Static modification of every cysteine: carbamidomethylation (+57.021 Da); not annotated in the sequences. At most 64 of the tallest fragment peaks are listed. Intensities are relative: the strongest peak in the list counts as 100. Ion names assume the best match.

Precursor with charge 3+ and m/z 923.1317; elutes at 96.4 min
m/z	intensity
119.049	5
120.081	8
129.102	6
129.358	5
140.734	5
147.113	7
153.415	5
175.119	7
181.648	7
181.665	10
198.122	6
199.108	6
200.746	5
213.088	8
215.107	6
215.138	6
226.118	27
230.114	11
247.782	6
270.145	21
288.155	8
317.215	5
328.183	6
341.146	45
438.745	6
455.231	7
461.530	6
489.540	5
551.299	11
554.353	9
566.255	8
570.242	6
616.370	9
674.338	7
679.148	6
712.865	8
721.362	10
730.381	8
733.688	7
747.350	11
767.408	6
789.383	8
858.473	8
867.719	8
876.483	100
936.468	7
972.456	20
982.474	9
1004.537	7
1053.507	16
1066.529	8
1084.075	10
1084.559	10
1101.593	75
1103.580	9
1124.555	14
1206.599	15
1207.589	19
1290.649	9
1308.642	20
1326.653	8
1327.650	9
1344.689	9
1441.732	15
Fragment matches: y1-18 at 129.102, y1 at 147.113, int QP-28 at 198.122, int TP at 199.108, int PD at 213.088, int QP at 226.118, b3-18 at 270.145, b3 at 288.155, y3 at 317.215, int PDQ at 341.146, y8^2 at 438.745, y10^2 at 551.299, int PDQPQ at 566.255, y6 at 616.370, y13^2 at 721.362, y8-18 at 858.473, y8 at 876.483, b9 at 982.474, y9 at 1004.537, y10-17 at 1084.559, y10 at 1101.593, b11 at 1124.555, b12-18 at 1207.589, b13-18 at 1308.642, b13 at 1326.653, y12-17 at 1327.650, y12 at 1344.689, y13 at 1441.732
Proposed peptide: TSVLDTVEHAATTPDQPQPYGELGLK
Reliability: 90%
Not ruled out: -
Formula: C121H191N31O43
Explained intensity: 63%
From protein: Phosphoribosylformylglycinamidine synthase subunit PurL (purL, P9WHL7)
Organism: Mycobacterium tuberculosis
Precursor neutral mass: 2766.373 Da

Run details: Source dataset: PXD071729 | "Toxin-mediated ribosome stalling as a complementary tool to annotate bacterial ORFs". Sample species: Mycobacterium tuberculosis H37Rv. Digest: trypsin. Data acquired on Orbitrap Eclipse.